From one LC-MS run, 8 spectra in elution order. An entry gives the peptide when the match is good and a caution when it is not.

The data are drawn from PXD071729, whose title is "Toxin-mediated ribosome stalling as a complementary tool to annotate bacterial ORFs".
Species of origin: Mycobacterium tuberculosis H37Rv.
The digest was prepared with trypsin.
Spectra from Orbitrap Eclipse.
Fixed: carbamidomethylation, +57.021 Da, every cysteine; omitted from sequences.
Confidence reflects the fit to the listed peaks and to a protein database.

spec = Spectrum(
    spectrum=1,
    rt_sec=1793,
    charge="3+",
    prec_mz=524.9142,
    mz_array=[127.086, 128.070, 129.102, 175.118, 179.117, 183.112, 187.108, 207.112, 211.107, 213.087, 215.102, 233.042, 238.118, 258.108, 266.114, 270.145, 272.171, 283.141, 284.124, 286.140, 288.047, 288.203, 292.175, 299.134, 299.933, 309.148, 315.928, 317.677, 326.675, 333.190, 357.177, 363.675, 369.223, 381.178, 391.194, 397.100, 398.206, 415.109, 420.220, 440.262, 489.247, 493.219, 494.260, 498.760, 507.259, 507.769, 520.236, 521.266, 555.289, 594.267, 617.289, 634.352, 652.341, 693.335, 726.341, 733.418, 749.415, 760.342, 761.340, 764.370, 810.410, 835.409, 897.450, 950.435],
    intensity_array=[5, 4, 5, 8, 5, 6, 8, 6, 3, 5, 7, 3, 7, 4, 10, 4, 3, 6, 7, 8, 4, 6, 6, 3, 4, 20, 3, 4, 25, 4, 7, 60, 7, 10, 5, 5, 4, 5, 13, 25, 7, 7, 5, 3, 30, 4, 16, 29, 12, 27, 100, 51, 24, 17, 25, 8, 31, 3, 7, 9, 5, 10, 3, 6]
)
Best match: SSANTNTSSAPDAPPR
Est. probability: 90%
Source protein: HTH-type transcriptional repressor KstR (kstR, P96856)
Measured neutral mass: 1571.721 Da
Fragment annotation:
- 440.262: y4
- 326.675: y6^2
- 652.341: y6
- 555.289: y5
- 175.118: y1
- 369.223: y3
- 810.410: y8
- 272.171: y2
- 897.450: y9
Probable co-eluting peptide: VDAAVTGCTR (2+, m/z 525.26): b2 215.102, b3 286.140, b4 357.177, y4 493.219, y5 594.267, y6 693.335, y7 764.370, y8 835.409, y9 950.435

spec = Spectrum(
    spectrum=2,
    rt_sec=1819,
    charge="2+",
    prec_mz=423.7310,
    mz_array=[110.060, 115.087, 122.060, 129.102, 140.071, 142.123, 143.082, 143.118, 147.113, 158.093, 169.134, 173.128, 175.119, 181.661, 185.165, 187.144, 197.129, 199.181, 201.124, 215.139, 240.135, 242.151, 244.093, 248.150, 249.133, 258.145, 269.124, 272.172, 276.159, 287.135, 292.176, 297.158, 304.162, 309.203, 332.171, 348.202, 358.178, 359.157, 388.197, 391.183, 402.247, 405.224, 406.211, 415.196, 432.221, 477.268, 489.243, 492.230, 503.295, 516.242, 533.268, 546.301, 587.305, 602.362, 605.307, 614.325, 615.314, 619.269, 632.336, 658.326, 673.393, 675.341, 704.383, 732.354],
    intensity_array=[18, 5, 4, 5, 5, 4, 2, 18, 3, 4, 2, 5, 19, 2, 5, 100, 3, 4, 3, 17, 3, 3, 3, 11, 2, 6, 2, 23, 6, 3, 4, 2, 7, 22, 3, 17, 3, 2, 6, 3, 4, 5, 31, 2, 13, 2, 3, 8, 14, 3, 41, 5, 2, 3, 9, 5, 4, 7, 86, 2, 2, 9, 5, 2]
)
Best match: AAVLTDEK
Est. probability: 90%
Source protein: Leucine--tRNA ligase (leuS, P9WFV1)
Measured neutral mass: 845.447 Da
Fragment annotation:
- 492.230: y4
- 258.145: y2-H2O
- 276.159: y2
- 704.383: y6
- 115.087: a2
- 129.102: y1-H2O
- 391.183: y3
- 147.113: y1
- 242.151: b3
- 143.082: b2
- 587.305: y5-H2O
Probable co-eluting peptide: GDAVTGAVR (2+, m/z 423.23): y1 175.119, b3 244.093, y4 402.247, y5 503.295, y6 602.362

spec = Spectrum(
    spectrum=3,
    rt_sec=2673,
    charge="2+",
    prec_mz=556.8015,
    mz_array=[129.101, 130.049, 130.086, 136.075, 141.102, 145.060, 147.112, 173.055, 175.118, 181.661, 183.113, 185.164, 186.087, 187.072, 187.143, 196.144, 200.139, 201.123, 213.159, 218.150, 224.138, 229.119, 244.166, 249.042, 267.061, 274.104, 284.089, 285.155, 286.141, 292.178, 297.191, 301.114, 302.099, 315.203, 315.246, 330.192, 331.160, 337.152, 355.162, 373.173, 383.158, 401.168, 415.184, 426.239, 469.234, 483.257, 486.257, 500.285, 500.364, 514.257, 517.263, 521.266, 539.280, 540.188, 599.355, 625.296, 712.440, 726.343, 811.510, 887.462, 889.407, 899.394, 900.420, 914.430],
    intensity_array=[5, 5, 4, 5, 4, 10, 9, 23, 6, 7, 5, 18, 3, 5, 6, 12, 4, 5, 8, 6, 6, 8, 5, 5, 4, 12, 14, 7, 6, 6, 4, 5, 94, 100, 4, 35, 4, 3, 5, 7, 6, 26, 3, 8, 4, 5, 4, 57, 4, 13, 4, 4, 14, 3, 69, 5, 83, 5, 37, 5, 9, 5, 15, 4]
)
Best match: LDVGEPVLDR
Est. probability: 75%
Alternatives: LDVGEVPLDR, probability 5%
The peaks leave doubt about the order of one residue pair.
Measured neutral mass: 1111.588 Da
Fragment annotation (first sequence):
- 599.355: y5
- 514.257: b5
- 229.119: b2
- 175.118: y1
- 201.123: a2
- 486.257: a5
Probable co-eluting peptide: NGEVLVGQPAK (2+, m/z 556.31): y1 147.112, y2 218.150, b3 301.114, y3 315.203, y5 500.285, y7 712.440

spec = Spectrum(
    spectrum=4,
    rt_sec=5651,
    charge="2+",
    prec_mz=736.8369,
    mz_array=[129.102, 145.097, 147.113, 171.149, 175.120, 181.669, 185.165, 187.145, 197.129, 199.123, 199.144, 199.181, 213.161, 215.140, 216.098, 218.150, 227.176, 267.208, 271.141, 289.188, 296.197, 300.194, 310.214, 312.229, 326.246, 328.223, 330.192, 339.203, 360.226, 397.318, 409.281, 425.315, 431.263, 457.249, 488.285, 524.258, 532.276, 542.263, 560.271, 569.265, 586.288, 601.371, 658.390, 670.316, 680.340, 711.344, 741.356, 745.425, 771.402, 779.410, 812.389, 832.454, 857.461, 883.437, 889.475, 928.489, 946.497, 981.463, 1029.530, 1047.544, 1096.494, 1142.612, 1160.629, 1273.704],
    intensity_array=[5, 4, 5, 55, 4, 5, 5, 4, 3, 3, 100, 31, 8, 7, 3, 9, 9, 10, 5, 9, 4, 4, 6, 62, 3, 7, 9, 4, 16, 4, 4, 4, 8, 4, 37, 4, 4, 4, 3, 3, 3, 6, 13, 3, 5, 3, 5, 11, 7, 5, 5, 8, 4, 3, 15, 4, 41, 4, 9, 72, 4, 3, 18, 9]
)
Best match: TAGFDSDVFEGTAR
Est. probability: 90%
Source protein: Dihydroxy-acid dehydratase (ilvD, P9WKJ5)
Measured neutral mass: 1471.659 Da
Fragment annotation:
- 680.340: y6
- 779.410: y7
- 145.097: a2
- 981.463: y9
- 175.120: y1
- 1096.494: y10
Probable co-eluting peptide: VVLITGGSSGIGAAAAK (2+, m/z 736.43): y1 147.113, b2 199.144, y2 218.150, y3 289.188, b3 312.229, y4 360.226, b4 425.315, y5 431.263, y6 488.285, y7 601.371, y8 658.390, y9 745.425, y10 832.454, y11 889.475, y12 946.497, y13 1047.544, y14 1160.629

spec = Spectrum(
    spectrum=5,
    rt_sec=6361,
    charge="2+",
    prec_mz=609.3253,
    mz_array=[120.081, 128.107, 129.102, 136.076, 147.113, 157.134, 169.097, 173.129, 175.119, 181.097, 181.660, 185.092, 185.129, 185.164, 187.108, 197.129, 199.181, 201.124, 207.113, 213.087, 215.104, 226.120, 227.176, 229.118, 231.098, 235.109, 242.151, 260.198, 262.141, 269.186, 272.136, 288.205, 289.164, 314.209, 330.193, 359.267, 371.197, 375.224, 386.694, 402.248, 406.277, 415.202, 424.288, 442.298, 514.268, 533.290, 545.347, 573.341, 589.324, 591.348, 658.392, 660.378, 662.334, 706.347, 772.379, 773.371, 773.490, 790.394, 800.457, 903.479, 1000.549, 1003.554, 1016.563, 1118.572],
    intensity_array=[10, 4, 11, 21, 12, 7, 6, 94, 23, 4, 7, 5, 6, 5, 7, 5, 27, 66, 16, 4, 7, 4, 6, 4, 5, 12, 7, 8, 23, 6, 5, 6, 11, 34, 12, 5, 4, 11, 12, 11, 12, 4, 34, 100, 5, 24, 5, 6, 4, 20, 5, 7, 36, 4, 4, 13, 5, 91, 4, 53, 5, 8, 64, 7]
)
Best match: VDTEIDWVIK
Est. probability: 90%
Source protein: Pup--protein ligase (pafA, P9WNU7)
Measured neutral mass: 1216.636 Da
Fragment annotation:
- 147.113: y1
- 129.102: y1-H2O
- 260.198: y2
- 1003.554: y8
- 187.108: a2
- 660.378: y5
- 215.104: b2
- 1118.572: y9
- 359.267: y3
- 545.347: y4
Probable co-eluting peptide: TVLIQEMINR (2+, m/z 608.84): y1 175.119, b2 201.124, y2 289.164, b3 314.209, y3 402.248, y4 533.290, y5 662.334, y6 790.394, y7 903.479, y8 1016.563

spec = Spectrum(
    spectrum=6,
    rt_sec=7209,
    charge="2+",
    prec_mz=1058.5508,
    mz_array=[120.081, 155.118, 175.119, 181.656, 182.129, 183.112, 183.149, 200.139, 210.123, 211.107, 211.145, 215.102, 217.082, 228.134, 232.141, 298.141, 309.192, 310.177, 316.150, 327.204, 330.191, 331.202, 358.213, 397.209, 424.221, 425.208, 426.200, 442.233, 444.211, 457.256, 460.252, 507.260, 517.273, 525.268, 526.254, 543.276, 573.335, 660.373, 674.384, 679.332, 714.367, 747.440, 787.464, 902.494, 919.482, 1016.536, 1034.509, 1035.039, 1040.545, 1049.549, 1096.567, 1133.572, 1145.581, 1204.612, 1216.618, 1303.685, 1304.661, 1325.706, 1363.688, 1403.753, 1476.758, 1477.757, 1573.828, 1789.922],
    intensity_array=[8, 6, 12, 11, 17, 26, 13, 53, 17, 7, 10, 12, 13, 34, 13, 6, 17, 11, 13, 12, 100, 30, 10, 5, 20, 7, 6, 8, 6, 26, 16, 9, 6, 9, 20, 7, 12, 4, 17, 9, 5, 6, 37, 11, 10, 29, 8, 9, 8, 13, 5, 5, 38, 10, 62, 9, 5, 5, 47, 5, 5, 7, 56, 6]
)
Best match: QVVDTPLFAENDLTLEVGR
Est. probability: 99%
Source protein: Probable fatty acyl-CoA transferase Rv3272 (Rv3272, P96877)
Measured neutral mass: 2115.087 Da
Fragment annotation:
- 1216.618: y11
- 1573.828: y14
- 200.139: a2
- 1363.688: y12
- 1145.581: y10
- 787.464: y7
- 228.134: b2
- 1016.536: y9
- 526.254: b5-NH3
- 424.221: b4-H2O
- 210.123: b2-H2O
- 309.192: b3-H2O
- 674.384: y6
- 460.252: y4
- 217.082: DT internal
- 316.150: VDT internal
- 1049.549: precursor-H2O^2
- 183.149: PL-CO internal
- 232.141: y2
- 573.335: y5
- 215.102: VD internal
- 175.119: y1
- 327.204: b3
- 310.177: b3-NH3
- 902.494: y8
- 211.145: PL internal
- 358.213: PLF internal
- 525.268: b5-H2O
- 120.081: imm(F)
- 442.233: b4
- 211.107: b2-NH3
- 543.276: b5
- 425.208: b4-NH3
- 1477.757: y13 iso1
- 444.211: NDLT internal
- 298.141: VDT-H2O internal
- 1476.758: y13

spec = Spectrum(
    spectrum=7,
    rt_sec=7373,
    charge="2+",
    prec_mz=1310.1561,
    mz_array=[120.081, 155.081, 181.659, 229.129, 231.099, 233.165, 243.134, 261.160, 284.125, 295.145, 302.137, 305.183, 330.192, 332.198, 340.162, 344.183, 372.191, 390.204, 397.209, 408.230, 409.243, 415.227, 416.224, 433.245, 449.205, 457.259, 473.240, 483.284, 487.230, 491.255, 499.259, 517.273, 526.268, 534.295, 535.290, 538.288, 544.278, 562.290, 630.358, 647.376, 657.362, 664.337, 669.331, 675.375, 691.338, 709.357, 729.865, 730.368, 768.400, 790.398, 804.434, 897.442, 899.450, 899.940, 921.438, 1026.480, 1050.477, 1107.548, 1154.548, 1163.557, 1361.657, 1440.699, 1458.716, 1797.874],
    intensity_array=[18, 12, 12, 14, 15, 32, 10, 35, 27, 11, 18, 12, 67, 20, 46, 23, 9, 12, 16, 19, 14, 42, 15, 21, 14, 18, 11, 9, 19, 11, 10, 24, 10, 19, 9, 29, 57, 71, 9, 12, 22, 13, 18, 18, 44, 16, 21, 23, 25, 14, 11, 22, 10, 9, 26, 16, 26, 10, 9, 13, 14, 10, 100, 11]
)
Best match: FIATEIFPGGQPPTIEMVEEQSAK
Est. probability: 99%
Source protein: Cyclopropane mycolic acid synthase MmaA2 (mmaA2, Q79FX6)
Measured neutral mass: 2618.298 Da
Fragment annotation:
- 1458.716: y13
- 562.290: b5
- 544.278: b5-H2O
- 340.162: PGGQ internal
- 691.338: y6
- 261.160: b2
- 233.165: a2
- 538.288: PPTIE internal
- 284.125: ATE-H2O internal
- 921.438: y8
- 1050.477: y9
- 344.183: TEI internal
- 730.368: y13^2 iso1
- 657.362: b6-H2O
- 729.865: y13^2
- 433.245: b4
- 332.198: b3
- 534.295: a5
- 675.375: b6
- 302.137: ATE internal
- 669.331: PPTIEM internal
- 120.081: imm(F)
- 231.099: TE internal
- 790.398: y7
- 1361.657: y12
- 409.243: PPTI internal
- 1163.557: y10
- 305.183: y3
- 647.376: a6
- 155.081: PG internal
- 390.204: EIF internal
- 1797.874: y17
- 804.434: b7-H2O
- 491.255: TEIF internal
- 243.134: EI internal
- 1440.699: y13-H2O
- 899.450: y17^2
- 372.191: EIF-H2O internal

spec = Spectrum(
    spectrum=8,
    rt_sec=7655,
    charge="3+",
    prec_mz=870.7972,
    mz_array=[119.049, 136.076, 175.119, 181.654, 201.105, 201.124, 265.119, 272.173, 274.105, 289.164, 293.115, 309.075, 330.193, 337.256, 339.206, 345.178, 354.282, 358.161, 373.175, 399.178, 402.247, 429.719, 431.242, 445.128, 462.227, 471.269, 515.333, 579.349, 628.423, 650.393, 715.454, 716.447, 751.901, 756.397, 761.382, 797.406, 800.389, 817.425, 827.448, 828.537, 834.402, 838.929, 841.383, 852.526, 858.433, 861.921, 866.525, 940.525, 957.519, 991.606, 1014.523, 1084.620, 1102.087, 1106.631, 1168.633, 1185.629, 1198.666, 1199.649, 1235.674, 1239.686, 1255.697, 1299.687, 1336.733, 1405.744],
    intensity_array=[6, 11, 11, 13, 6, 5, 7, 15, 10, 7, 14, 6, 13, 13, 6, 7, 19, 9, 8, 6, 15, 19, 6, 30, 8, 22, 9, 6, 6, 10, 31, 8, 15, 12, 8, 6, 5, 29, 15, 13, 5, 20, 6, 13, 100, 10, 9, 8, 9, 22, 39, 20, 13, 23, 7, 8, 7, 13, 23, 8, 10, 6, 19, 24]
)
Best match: AGLPPTLAVAGSYLDGIGVPACVGAAGR
Est. probability: 90%
Source protein: Coproporphyrinogen III oxidase (cgoX, P9WMP1)
Measured neutral mass: 2609.370 Da
Fragment annotation:
- 858.433: y9
- 1014.523: y11
- 429.719: y9^2
- 175.119: y1
- 136.076: imm(Y)
- 650.393: b7
- 957.519: y10
- 761.382: y8
- 1198.666: b13
- 431.242: y5
- 339.206: b4
Probable co-eluting peptide: M(+15.99)PCTEDYLSLILNR (2+, m/z 870.92): y2 289.164, y3 402.247, y4 515.333, y5 628.423, y6 715.454, y7 828.537, y8 991.606, y9 1106.631, y10 1235.674